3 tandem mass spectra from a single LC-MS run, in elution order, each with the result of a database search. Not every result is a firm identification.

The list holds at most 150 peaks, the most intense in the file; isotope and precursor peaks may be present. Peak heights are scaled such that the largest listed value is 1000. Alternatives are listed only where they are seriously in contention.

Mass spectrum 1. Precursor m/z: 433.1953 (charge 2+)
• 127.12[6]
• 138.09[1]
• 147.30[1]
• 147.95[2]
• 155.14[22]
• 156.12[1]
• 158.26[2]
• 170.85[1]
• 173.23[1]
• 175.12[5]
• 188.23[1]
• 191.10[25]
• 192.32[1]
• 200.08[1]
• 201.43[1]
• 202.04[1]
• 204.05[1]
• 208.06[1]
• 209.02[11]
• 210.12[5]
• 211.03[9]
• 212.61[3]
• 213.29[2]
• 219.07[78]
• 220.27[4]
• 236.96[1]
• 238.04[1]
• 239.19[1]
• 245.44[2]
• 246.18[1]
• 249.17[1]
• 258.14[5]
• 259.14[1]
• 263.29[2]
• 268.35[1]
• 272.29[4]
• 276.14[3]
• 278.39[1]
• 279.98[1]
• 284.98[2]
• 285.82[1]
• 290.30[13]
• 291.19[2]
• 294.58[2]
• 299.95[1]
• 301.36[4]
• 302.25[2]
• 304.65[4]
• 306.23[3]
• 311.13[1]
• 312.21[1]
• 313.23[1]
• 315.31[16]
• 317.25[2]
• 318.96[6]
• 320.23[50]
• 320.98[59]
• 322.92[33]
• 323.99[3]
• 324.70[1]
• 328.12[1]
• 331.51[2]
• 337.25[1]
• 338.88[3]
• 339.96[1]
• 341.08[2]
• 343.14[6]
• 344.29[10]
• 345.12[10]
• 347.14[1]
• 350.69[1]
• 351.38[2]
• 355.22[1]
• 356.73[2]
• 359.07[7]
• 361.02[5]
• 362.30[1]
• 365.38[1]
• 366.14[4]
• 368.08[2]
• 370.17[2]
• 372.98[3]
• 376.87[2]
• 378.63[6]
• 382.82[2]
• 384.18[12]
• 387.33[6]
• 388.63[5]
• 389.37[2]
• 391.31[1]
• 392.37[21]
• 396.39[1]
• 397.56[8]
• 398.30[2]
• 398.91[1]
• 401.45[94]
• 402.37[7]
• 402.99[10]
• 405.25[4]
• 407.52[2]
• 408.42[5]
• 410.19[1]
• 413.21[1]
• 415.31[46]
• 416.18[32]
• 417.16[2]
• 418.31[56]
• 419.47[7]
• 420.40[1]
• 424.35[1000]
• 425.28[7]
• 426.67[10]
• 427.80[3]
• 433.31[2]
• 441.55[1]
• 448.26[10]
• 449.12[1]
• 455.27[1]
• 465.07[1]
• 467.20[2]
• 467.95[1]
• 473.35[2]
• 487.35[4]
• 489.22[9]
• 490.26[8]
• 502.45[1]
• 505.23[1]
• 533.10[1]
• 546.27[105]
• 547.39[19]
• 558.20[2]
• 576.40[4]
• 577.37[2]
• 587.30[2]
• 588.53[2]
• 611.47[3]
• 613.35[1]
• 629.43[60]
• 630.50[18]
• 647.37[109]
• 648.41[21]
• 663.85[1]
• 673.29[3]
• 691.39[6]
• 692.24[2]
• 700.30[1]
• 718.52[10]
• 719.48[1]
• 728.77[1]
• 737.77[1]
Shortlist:
* M(+15.99)ATGAGADR (80%)
Ion assignments: 424.35 [p-H2O++], 647.37 [y7+], 546.27 [y6+], 219.07 [b2+], 629.43 [y7-H2O+], 418.31 [y4+], 320.23 [b3+], 191.10 [a2+], 648.41 [y7+ isotope], 547.39 [y6+ isotope], 630.50 [y7-H2O+ isotope], 419.47 [y4+ isotope]

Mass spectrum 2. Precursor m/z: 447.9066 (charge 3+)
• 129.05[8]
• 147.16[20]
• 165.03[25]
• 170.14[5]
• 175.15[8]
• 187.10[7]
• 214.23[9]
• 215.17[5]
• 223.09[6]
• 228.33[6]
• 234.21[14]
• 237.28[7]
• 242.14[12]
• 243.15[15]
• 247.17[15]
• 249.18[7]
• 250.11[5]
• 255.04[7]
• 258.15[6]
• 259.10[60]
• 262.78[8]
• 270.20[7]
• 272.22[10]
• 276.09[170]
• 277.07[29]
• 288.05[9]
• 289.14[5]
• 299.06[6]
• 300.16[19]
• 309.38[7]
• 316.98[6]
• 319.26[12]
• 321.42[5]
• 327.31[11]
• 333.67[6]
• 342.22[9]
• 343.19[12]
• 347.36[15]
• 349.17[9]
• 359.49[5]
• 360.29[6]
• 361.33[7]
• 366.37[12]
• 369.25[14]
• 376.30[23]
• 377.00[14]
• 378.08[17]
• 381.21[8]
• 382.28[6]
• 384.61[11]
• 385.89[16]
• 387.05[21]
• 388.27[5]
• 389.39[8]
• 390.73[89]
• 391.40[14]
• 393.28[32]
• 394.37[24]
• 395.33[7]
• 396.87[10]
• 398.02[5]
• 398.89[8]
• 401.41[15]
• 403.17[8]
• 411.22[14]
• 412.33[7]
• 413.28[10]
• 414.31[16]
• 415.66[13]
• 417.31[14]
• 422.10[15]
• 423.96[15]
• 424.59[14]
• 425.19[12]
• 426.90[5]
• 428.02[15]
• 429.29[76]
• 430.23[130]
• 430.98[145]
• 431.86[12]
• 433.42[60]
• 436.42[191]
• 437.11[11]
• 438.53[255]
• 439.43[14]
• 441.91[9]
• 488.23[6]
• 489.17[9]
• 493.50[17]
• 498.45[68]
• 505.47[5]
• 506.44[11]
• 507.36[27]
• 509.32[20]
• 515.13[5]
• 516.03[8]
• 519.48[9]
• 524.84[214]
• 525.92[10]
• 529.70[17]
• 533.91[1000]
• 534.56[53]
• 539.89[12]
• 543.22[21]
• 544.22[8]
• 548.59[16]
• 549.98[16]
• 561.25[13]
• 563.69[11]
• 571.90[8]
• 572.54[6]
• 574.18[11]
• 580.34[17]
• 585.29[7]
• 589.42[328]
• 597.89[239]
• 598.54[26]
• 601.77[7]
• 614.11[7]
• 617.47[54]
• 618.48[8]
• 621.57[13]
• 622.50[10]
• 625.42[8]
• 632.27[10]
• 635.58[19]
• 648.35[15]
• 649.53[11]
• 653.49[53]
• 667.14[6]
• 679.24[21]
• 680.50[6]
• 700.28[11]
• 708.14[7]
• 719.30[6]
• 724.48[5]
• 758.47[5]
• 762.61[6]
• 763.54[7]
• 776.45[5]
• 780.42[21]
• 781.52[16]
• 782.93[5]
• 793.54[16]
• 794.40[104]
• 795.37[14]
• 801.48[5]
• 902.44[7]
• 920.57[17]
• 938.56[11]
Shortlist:
* FQATIKEFTEK (90%)
Intensity explained: 44%; From protein: Methyl-viologen-reducing hydrogenase delta subunit (MMINT_04820, U5Q570)
Ion assignments: 533.91 [y9++ or b9++], 597.89 [y10++], 524.84 [b9-H2O++ or y9-H2O++], 276.09 [y2+ or b2+], 430.98 [b4-NH3+], 430.23 [b4-H2O+], 498.45 [y8++], 507.36 [y4-NH3+], 598.54 [b10++], 543.22 [b5-H2O+], 147.16 [y1+], 431.86 [b4-NH3+ isotope], 544.22 [b5-H2O+ isotope]

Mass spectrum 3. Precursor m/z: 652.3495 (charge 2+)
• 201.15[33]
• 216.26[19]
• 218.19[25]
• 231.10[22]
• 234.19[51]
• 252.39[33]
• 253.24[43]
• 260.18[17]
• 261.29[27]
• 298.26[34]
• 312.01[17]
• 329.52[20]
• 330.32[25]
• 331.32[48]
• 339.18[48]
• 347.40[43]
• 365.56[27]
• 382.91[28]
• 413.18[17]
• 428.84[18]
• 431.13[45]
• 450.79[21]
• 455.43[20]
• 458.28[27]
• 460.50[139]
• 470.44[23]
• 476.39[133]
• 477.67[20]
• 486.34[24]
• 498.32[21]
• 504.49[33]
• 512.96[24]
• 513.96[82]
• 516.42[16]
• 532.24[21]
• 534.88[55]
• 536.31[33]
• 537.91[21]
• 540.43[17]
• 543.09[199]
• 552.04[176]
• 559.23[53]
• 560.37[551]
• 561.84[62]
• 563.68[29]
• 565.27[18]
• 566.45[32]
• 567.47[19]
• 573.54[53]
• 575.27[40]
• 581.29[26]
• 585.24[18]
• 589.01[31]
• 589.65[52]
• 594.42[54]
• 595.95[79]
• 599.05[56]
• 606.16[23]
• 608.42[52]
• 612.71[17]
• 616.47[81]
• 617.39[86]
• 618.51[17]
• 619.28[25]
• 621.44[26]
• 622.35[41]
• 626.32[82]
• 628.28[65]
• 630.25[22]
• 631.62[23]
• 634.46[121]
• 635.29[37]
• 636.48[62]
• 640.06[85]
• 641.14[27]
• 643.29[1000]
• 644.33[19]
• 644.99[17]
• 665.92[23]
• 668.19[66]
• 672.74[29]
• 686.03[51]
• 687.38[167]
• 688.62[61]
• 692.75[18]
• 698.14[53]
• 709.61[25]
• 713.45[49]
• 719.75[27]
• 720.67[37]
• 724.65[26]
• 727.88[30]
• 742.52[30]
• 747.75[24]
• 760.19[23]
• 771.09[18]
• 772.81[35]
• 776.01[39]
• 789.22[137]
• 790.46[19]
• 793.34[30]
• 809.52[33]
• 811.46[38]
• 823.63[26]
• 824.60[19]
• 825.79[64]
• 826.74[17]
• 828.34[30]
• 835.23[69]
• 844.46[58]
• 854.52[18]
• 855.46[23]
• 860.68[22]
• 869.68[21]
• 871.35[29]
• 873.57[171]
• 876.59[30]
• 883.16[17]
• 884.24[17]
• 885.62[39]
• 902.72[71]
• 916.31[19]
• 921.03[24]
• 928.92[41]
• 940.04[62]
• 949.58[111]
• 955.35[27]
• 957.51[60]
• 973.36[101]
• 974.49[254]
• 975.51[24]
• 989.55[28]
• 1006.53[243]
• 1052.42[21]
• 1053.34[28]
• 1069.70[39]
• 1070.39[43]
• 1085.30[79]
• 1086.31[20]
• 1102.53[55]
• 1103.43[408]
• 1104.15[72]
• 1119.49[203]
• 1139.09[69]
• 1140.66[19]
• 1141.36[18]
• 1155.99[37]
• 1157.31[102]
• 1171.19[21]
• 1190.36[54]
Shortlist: unidentified

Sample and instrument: The biological source of the sample is Methanomassiliicoccus luminyensis B10. The study compares the proteome of the hydrogen-dependent methylotrophic methanogen Methanomassiliicoccus luminyensis grown on different methyl substrates (methanol, methanol plus acetate, methanol plus trimethylamine, trimethylamine alone) in triplicate cultures. It examines methyltransferases, energy conservation complexes and pyrrolysine utilization, including amber codon readthrough. Conditions of this sample: strain: B10 (DSM 25720); material: cell pellet; medium: Mpt1 medium with 16.7 mM trimethylamine; setting: anoxic batch culture, H2/CO2 80:20, 37 °C, dark; time: early exponential growth phase; extract: whole-cell protein, SDS-PAGE in-gel digest. Digested with trypsin. Peptides were fragmented with CID and the spectra were recorded on LTQ Orbitrap. Fragment masses are of low resolution, good to about 0.5 m/z.